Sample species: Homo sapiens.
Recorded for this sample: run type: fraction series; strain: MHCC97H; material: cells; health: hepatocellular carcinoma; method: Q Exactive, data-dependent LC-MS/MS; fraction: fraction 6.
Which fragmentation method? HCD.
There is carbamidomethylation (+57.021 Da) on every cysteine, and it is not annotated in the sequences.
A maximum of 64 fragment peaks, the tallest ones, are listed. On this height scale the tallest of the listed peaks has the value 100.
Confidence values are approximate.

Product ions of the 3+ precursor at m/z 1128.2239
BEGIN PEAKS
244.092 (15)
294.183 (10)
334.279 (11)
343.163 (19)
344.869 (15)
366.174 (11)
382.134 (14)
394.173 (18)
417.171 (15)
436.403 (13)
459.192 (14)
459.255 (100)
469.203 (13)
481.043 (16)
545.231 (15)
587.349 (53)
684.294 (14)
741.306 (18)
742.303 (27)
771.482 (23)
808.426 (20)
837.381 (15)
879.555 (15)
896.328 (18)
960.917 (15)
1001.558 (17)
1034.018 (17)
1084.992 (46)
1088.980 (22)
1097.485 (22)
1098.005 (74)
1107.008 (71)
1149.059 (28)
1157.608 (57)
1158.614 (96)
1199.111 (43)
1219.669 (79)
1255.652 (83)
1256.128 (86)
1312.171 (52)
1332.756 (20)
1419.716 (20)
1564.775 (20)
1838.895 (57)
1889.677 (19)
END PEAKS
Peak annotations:
459.26  y4
587.35  y5 +K
294.18  y5^2+
771.48  y7 +AI
1001.56  y9 +TE
1219.67  y11 +FA
1332.76  y12 +I
1838.90  y16
1034.02  y18^2+ +DI
1149.06  y20^2+ +TQ(deam)
1256.13  y22^2+ +LT
1419.72  y25^2+ +DVI
417.17  b4
545.23  b5 +Q
741.31  b7-18
742.30  b7-17
244.09  internal QD
343.16  internal QDV
Best candidate: SNSQQDVILTTQ(deam)DIFEDDIFATEAIKPSQK (80%); alternatively SNSQQDVILTTQDIFEDDIFATEAIKPSQK selected as M+1 (10%)
Organism: Homo sapiens